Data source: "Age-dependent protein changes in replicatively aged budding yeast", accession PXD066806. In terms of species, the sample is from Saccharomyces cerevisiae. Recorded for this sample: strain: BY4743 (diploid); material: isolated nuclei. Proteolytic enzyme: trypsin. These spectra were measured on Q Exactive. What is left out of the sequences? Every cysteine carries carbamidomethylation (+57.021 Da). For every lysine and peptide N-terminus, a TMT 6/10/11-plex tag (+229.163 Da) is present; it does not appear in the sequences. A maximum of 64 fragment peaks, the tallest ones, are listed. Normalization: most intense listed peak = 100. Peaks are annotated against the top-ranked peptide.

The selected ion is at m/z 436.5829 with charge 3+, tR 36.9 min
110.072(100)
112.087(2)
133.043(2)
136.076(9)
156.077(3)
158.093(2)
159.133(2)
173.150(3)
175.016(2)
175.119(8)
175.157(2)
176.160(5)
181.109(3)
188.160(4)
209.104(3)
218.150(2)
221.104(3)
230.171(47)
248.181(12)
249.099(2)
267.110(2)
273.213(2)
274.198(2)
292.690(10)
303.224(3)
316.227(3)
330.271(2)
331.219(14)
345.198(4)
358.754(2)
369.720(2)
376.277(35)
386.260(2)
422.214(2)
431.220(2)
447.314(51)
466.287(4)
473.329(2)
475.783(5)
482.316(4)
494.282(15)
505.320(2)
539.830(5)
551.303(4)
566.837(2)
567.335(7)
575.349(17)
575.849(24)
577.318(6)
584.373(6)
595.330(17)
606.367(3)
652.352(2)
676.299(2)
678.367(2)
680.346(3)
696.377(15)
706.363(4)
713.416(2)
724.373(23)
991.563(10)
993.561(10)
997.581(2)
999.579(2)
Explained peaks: 376.277 = y1 | 447.314 = y2 | 584.373 = y3 | 292.690 = y3^2+ | 713.416 = y4 | 331.219 = b1 | 494.282 = b2 | 595.330 = b3 | 724.373 = b4 | 431.220 = b5^2+ | 577.318 = b3-H2O | 706.363 = b4-H2O | 422.214 = b5-H2O^2+ | 303.224 = a1 | 466.287 = a2 | 567.335 = a3 | 696.377 = a4 | 181.109 = int HA-CO | 209.104 = int HA | 249.099 = int EH-H2O | 267.110 = int EH | 110.072 = imm(H) | 136.076 = imm(Y) | 230.171 = cleaved tag
Call: TYTEHAK - 0.99
PTMs: only the fixed ones | Elemental formula: C53[13C]8H96N12[15N]2O17 | Error: -1.4 ppm | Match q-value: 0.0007 | Organism: Saccharomyces cerevisiae | Precursor neutral mass: 1306.727 Da | Order taken from the database: none